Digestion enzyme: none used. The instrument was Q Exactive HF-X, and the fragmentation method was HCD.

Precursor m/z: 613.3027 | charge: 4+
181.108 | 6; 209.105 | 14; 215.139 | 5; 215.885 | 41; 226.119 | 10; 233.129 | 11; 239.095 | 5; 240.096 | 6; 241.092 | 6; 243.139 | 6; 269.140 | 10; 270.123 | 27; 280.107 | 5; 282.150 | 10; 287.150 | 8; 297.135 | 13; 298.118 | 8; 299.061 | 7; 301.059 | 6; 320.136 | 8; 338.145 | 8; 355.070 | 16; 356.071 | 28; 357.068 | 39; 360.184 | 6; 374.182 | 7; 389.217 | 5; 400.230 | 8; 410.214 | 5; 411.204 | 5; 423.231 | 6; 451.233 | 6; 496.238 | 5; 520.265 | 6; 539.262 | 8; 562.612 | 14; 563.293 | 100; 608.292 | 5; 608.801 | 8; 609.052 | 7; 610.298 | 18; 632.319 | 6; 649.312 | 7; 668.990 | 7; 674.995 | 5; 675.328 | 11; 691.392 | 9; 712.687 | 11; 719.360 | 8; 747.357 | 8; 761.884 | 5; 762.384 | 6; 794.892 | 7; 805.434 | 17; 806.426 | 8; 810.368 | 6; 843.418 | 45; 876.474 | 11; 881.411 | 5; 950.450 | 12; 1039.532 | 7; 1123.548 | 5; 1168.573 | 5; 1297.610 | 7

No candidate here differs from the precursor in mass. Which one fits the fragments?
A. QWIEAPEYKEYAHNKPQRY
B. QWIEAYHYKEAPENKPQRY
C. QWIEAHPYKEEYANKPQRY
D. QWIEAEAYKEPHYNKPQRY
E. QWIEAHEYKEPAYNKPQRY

C, namely QWIEAHPYKEEYANKPQRY.

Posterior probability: 99%
Peaks accounted for:
| m/z | ion |
|---|---|
| 181.11 | internal AH-CO |
| 209.11 | internal AH |
| 226.12 | internal PQ |
| 282.15 | y_4^2+ |
| 287.15 | a_2 |
| 297.14 | b_2-H2O |
| 298.12 | b_2-NH3 |
| 320.14 | internal EAH-H2O |
| 338.15 | internal EAH |
| 374.18 | b_6-H2O^2+ |
| 389.22 | internal PYK |
| 400.23 | a_3 |
| 410.21 | b_3-H2O |
| 411.20 | b_3-NH3 |
| 451.23 | internal IEAH |
| 520.27 | y_8^2+ |
| 539.26 | b_4-H2O |
| 562.61 | y_13^3+ |
| 563.29 | y_4 |
| 608.29 | y_14^3+ |
| 608.80 | prec-H2O^4+ |
| 609.05 | prec-NH3^4+ |
| 610.30 | b_5-H2O |
| 649.31 | y_10^2+ |
| 675.00 | y_16^3+ |
| 675.33 | y_16^3+ 13C |
| 691.39 | y_5 |
| 712.69 | y_17^3+ |
| 747.36 | b_6-H2O |
| 794.89 | y_12^2+ |
| 805.43 | y_6 |
| 810.37 | internal PYKEEY |
| 843.42 | y_13^2+ |
| 876.47 | y_7 |
| 1039.53 | y_8 |
| 1168.57 | y_9 |
| 1297.61 | y_10 |